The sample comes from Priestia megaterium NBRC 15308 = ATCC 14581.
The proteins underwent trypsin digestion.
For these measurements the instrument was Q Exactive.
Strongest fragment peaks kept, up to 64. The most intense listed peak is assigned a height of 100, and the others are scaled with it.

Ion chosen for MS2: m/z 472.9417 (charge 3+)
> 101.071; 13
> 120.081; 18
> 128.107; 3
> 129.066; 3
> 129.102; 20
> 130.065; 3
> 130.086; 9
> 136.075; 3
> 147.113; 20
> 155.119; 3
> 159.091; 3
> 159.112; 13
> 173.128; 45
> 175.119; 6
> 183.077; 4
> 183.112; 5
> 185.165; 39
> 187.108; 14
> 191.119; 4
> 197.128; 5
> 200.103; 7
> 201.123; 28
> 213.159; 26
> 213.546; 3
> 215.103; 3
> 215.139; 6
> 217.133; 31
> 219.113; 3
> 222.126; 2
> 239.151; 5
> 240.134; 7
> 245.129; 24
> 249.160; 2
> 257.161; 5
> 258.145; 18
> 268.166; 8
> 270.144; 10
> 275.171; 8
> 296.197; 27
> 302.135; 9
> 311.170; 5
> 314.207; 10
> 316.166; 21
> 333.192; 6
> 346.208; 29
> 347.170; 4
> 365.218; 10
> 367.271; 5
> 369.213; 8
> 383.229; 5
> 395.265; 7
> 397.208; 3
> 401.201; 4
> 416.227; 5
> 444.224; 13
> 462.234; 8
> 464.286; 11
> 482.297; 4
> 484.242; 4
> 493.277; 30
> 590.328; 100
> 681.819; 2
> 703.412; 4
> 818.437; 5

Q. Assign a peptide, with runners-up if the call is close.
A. VLTVSVDLPFAQK 99%

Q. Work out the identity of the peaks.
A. {"101.07": "imm Q", "120.08": "imm F", "129.10": "y(1)-18", "130.09": "y(1)-17", "147.11": "y(1)", "159.11": "int. VS-28", "173.13": "int. TV-28", "183.11": "int. TV-18", "185.17": "a(2)", "187.11": "int. VS", "191.12": "int. FA-28", "197.13": "int. LT-18", "200.10": "int. AQ", "201.12": "int. TV", "213.16": "b(2)", "215.10": "int. VD", "215.14": "int. LT", "217.13": "int. PF-28", "219.11": "int. FA", "245.13": "int. PF", "257.16": "y(2)-18", "258.15": "y(2)-17", "275.17": "y(2)", "296.20": "b(3)-18", "302.14": "int. SVD", "314.21": "b(3)", "316.17": "int. PFA", "346.21": "y(3)", "347.17": "int. FAQ", "395.27": "b(4)-18", "401.20": "int. VSVD", "444.22": "int. PFAQ", "482.30": "b(5)-18", "493.28": "y(4)", "590.33": "y(5)", "703.41": "y(6)", "818.44": "y(7)"}

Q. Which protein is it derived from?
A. Thiol peroxidase (tpx, A0A0B6AM22), residues 77 to 89.

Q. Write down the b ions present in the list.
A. b2 and b3.

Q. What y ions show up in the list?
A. y1, y2, y3, y4, y5, y6 and y7.